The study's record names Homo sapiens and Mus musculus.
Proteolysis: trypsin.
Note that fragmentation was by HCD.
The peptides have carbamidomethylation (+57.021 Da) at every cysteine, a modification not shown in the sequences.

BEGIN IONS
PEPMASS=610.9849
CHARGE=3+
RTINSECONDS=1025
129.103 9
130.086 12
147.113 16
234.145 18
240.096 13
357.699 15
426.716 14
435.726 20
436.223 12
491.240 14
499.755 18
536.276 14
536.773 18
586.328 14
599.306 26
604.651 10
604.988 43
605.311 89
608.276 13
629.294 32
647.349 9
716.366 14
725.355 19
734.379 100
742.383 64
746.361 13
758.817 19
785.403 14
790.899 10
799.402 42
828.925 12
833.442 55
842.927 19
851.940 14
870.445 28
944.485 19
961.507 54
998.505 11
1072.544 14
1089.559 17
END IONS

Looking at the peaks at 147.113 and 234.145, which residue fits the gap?
Between the peaks lies a gap of 87.032, matching serine (S), for which the residue mass is 87.032.

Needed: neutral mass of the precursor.
1829.933 Da = 3 × (m/z − 1.00728).

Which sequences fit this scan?
QQRDTIQQVSQRESK
Match confidence: high, 99%

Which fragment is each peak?
129.10  y1-H2O
130.09  y1-NH3
147.11  y1
234.15  y2
240.10  b2-NH3
426.72  b7-H2O++
435.73  b7++
491.24  b8-NH3++
499.76  b8++
536.28  y9-H2O++
536.77  y9-NH3++
604.99  parent-H2O+++
605.31  parent-NH3+++
629.29  b5
647.35  y5
716.37  y6-H2O
725.36  b6-NH3
734.38  y6
742.38  b6
790.90  b13-NH3++
799.40  b13++
833.44  y7
842.93  b14++
851.94  y14++
870.45  b7
944.49  y8-NH3
961.51  y8
998.51  b8
1072.54  y9-NH3
1089.56  y9

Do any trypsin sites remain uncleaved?
2, after R3 and R12.